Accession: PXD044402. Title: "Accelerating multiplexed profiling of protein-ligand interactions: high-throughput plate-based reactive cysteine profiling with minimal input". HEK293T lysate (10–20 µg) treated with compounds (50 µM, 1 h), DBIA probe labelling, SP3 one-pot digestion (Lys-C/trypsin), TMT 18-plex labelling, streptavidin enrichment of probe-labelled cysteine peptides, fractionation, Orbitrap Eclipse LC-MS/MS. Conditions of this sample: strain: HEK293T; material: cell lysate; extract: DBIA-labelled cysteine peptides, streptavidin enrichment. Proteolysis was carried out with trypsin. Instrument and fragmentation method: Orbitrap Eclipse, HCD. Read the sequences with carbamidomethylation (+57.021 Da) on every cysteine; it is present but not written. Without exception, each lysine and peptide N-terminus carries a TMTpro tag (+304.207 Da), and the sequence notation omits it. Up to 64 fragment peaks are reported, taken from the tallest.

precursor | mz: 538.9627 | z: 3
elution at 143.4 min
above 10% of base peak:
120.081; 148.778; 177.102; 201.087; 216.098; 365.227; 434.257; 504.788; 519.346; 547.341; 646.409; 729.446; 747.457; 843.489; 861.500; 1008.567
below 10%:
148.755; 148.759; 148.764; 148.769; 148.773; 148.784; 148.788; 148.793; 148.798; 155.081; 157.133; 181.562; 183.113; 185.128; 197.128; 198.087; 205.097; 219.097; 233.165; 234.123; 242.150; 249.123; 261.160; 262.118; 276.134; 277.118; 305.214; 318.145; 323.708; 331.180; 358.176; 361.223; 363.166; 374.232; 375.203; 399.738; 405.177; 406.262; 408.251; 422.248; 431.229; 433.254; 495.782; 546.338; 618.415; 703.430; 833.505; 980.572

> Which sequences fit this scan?
EIVTNFLAGFEA
P(correct): 0.99

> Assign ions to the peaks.
- 120.081: imm. F
- 157.133: int(LA-CO)
- 177.102: int(GF-CO)
- 185.128: int(LA)
- 198.087: int(TN-H2O)
- 201.087: y2-H2O
- 205.097: int(GF)
- 216.098: int(TN)
- 219.097: y2
- 233.165: int(FL-CO)
- 234.123: int(NF-CO)
- 242.150: int(LAG)
- 249.123: int(FE-CO)
- 261.160: int(FL)
- 262.118: int(NF)
- 276.134: int(AGF)
- 277.118: int(FE)
- 305.214: intact tag
- 363.166: int(TNF)
- 375.203: int(NFL)
- 405.177: y4-H2O
- 406.262: a1
- 434.257: b1
- 519.346: a2
- 547.341: b2
- 618.415: a3
- 646.409: b3
- 729.446: b4-H2O
- 747.457: b4
- 833.505: a5
- 843.489: b5-H2O
- 861.500: b5
- 980.572: a6
- 1008.567: b6

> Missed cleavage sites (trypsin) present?
There are none.

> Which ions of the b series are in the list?
b1, b2, b3, b4, b5 and b6.